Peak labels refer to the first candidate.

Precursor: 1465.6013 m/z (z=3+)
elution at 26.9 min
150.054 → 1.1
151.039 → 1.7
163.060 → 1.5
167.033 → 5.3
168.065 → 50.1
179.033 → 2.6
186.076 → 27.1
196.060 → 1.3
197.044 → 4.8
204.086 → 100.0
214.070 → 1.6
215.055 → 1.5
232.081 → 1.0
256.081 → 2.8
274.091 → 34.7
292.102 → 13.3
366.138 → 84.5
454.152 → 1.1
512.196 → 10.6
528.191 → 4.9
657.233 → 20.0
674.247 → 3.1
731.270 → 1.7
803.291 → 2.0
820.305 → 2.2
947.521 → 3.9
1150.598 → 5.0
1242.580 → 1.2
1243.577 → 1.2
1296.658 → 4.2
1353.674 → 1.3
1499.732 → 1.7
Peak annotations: nothing assigned
Best match: no peptide assigned

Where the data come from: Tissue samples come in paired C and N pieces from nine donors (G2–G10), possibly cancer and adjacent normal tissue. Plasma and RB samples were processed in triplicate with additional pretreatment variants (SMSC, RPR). Digestion of the proteins employed trypsin. Fragmentation: HCD.